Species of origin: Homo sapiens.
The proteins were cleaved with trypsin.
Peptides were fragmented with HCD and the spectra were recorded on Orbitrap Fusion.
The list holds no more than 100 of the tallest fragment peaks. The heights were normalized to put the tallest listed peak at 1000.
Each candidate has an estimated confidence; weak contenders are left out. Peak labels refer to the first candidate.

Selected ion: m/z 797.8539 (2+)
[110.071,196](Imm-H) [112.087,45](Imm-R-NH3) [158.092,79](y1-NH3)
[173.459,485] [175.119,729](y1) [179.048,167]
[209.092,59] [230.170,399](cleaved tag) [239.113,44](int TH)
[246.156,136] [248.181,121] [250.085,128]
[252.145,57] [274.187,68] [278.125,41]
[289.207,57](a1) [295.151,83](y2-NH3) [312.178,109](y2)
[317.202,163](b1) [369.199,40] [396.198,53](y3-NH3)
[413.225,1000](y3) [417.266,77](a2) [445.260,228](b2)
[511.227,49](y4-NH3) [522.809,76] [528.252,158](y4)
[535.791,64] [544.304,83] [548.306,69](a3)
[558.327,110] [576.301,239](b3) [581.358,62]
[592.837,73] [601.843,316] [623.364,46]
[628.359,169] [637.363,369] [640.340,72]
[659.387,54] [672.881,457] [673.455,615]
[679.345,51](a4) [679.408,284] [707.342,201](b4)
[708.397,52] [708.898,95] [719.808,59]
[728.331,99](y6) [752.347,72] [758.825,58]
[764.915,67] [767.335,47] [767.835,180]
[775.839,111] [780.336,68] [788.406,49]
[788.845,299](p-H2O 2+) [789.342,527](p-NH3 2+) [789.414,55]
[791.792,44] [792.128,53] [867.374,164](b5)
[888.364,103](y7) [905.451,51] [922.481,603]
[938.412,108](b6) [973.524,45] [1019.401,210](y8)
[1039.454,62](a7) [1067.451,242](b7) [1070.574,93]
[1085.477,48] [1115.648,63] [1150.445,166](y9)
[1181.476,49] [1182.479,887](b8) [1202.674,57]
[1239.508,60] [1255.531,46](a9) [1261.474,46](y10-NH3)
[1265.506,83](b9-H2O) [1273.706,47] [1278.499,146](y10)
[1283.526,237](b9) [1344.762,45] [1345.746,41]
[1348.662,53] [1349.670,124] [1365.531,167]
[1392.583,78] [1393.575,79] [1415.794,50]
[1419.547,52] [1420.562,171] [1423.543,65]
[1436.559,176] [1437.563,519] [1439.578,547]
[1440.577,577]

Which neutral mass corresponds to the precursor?
1593.693 Da, where the mass equals 2 times (m/z − 1.00728).

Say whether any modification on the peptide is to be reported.
The answer is yes: a TMT 6/10/11-plex tag on the N-terminus and carbamidomethylation on C5.

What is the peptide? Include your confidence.
(tmt)-SQMMC(cam)AEDTHR [very strong]

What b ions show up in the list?
b1, b2, b3, b4, b5, b6, b7, b8 and b9.

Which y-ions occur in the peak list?
y1, y2, y3, y4, y6, y7, y8, y9 and y10.